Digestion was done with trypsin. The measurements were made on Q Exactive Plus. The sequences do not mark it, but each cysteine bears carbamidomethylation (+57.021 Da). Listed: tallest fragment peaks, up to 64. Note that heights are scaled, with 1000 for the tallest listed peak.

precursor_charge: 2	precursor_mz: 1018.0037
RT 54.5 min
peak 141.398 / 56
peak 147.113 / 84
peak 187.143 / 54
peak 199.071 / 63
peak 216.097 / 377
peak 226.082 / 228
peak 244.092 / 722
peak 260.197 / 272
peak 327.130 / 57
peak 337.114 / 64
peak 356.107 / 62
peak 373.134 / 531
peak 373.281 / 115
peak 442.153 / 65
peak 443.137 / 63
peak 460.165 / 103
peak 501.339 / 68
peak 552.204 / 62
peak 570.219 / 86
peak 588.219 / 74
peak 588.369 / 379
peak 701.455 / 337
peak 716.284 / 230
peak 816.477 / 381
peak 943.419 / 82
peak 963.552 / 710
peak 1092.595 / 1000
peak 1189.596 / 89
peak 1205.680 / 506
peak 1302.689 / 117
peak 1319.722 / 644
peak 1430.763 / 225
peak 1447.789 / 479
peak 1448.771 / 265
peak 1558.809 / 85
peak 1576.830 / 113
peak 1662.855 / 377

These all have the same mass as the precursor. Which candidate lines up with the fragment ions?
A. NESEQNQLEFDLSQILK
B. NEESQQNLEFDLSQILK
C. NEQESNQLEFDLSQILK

B, sequence NEESQQNLEFDLSQILK. The counts of b and y ions that match are 15 for A, 19 for B and 14 for C.

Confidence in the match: 0.99
Annotation: y1 = 147.113 | a2 = 216.097 | b2-18 = 226.082 | b2 = 244.092 | y2 = 260.197 | b3-17 = 356.107 | b3 = 373.134 | y3 = 373.281 | b4-18 = 442.153 | b4-17 = 443.137 | b4 = 460.165 | y4 = 501.339 | b5-18 = 570.219 | b5 = 588.219 | y5 = 588.369 | y6 = 701.455 | b6 = 716.284 | y7 = 816.477 | b8 = 943.419 | y8 = 963.552 | y9 = 1092.595 | y10 = 1205.680 | y11-17 = 1302.689 | y11 = 1319.722 | y12-17 = 1430.763 | y12 = 1447.789 | y13-17 = 1558.809 | y14 = 1662.855